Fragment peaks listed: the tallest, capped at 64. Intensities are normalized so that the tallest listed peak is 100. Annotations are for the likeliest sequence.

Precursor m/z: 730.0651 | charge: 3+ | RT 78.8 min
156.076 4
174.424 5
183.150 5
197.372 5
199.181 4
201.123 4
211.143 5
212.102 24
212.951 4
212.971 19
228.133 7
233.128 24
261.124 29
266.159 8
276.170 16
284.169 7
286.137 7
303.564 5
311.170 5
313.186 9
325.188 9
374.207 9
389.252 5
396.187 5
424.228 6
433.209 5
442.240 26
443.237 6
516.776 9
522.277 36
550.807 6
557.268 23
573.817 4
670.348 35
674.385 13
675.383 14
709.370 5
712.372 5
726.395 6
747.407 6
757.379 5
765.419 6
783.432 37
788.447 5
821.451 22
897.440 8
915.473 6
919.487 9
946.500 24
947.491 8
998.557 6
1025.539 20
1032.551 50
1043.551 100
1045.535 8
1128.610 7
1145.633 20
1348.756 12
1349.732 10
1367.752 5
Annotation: 284.17: y2, 442.24: y4, 557.27: y5, 670.35: y6, 783.43: y7, 946.50: y8, 1043.55: y9, 522.28: y9²⁺, 276.17: b2, 389.25: b3, 674.39: b6, 821.45: b7, 1032.55: b9, 516.78: b9²⁺, 1145.63: b10, 266.16: y2-H2O, 424.23: y4-H2O, 765.42: y7-H2O, 1025.54: y9-H2O, 1349.73: y12-H2O, 1128.61: b10-NH3, 183.15: int. LP-CO, 211.14: int. LP, 212.10: int. PN, 228.13: int. NL, 233.13: int. PY-CO, 261.12: int. PY, 286.14: int. GLD, 325.19: int. PNL, 374.21: int. LPY, 433.21: int. GLDF
Suggested sequence: FKLGLDFPNLPYLIDGTHK
Match confidence: firm
Next best: none close
PTMs: none
Calculated mass: 2187.1728 Da
Intensity explained: 76%
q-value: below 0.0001
Precursor neutral mass: 2187.173 Da

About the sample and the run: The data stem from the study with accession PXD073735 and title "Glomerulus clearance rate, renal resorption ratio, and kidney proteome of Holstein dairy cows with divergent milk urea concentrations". Taxonomy: Bos taurus. The proteins were cleaved with trypsin. Instrument | Q Exactive HF.